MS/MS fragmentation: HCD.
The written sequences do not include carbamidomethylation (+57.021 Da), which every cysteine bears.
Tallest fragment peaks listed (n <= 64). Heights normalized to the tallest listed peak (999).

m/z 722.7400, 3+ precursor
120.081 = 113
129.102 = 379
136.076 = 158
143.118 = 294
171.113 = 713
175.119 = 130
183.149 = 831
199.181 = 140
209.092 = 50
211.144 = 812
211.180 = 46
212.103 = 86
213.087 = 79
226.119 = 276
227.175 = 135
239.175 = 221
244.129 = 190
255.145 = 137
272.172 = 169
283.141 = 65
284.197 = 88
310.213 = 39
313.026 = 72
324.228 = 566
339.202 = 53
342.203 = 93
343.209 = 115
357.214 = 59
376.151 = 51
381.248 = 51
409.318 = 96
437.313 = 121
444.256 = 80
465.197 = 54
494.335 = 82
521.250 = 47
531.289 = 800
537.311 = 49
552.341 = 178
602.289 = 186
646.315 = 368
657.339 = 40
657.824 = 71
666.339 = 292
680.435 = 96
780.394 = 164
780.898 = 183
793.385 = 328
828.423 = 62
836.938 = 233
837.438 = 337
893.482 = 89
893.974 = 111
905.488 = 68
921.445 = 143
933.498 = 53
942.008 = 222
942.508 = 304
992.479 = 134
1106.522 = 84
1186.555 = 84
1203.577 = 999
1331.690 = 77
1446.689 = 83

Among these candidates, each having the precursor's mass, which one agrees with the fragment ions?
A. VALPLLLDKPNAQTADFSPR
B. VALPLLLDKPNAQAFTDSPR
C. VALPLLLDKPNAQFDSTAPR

Candidate C.

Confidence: 90%
Ions assigned: {"1203.58": "y11", "183.15": "int(LP-CO)", "211.14": "int(LP)", "531.29": "y5", "171.11": "b2", "324.23": "int(LPL)", "646.32": "y6", "837.44": "y15++ isotope", "793.39": "y7", "942.51": "y17++ isotope", "143.12": "a2", "666.34": "y12++", "836.94": "y15++", "942.01": "y17++", "244.13": "int(DK)", "602.29": "y11++", "780.90": "y14++ isotope", "552.34": "int(PLLLD)", "272.17": "y2", "780.39": "y14++", "921.45": "y8", "199.18": "int(LL-CO)", "255.15": "y2-NH3", "227.18": "int(LL)", "992.48": "y9", "175.12": "y1", "437.31": "int(LPLL)", "343.21": "y3", "120.08": "Imm-F", "680.44": "int(PLLLDK)", "342.20": "int(LLD)", "893.48": "y16++", "284.20": "b3", "212.10": "int(PN)", "1106.52": "y10", "1186.56": "y11-NH3", "1446.69": "y13", "494.34": "b5", "444.26": "y4", "657.82": "y12-NH3++", "283.14": "int(PNA)", "828.42": "y15-NH3++", "357.21": "int(LDK)", "933.50": "y17-NH3++", "381.25": "b4", "657.34": "y12-H2O++"}